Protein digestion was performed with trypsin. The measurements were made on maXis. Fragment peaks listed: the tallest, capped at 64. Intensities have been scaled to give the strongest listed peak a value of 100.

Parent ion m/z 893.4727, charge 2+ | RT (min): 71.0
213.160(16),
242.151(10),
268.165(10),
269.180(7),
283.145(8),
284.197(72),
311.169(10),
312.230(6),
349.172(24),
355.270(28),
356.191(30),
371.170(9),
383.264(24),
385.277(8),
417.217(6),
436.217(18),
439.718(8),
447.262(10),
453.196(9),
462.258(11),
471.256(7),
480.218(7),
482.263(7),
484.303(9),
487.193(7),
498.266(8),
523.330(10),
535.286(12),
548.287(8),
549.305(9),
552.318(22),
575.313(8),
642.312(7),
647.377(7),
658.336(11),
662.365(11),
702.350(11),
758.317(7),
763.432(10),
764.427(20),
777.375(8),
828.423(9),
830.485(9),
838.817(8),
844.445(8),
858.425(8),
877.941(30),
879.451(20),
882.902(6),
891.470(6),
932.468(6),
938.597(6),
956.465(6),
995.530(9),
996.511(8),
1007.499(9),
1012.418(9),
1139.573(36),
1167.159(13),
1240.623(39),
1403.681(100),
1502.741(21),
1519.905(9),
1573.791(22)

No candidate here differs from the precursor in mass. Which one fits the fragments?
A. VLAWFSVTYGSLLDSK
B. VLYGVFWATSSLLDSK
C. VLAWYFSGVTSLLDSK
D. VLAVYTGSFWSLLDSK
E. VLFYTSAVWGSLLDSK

VLAVYTGSFWSLLDSK (D). Counting the matched b and y ions gives 7 for A, 5 for B, 8 for C, 15 for D and 5 for E.

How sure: 0.99
Peak annotations: b2 at 213.160, b3 at 284.197, y3 at 349.172, a4 at 355.270, b4 at 383.264, LAVY internal at 447.262, y4 at 462.258, y8 2+ at 498.266, b6 at 647.377, y6 at 662.365, y12 2+ at 702.350, y8 at 995.530, y10 at 1139.573, y11 at 1240.623, y12 at 1403.681, y13 at 1502.741, y14 at 1573.791